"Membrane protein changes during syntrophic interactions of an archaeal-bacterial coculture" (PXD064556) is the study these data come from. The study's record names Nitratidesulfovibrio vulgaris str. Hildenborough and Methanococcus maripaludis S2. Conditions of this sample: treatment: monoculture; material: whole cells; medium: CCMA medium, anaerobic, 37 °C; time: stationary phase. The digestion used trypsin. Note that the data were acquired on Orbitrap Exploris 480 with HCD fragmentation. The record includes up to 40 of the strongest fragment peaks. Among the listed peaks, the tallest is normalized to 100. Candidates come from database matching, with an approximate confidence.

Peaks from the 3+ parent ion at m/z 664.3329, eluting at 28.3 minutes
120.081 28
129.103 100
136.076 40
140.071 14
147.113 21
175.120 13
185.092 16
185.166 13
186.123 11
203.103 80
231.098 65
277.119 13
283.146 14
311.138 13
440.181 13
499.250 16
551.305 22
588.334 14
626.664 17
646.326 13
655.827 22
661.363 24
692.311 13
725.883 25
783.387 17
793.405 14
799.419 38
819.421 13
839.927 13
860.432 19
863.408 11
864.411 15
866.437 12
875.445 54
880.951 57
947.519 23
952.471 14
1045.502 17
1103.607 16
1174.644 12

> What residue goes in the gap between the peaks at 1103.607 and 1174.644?
The gap amounts to 71.037; the matching residue is alanine (A) at residue mass 71.037.

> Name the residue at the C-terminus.
K, that is, lysine.

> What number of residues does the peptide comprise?
A total of 17 residues.

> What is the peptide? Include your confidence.
- TEYFEFAGVKNTENTLK [99%]

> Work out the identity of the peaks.
imm. F 120.081
y(1)-H2O+ 129.103
imm. Y 136.076
y(1)+ 147.113
a(2)+ 203.103
b(2)+ 231.098
int FE 277.119
int YF-CO 283.146
int YF 311.138
int EYF 440.181
y(12)++ 661.363
y(13)++ 725.883
y(14)++ 799.419
y(7)+ 819.421
y(15)++ 880.951
y(8)+ 947.519
y(10)+ 1103.607
y(11)+ 1174.644

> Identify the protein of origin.
Pyruvate kinase C-terminal domain-containing protein (MMP0905, Q6LYT3, Methanococcus maripaludis), residues 8 to 24.

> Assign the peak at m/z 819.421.
The peak at m/z 819.421 is the ion y(7)+, which here means the last 7 residues (NTENTLK), charge 1+.

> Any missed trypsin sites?
1, on the C-terminal side of K10.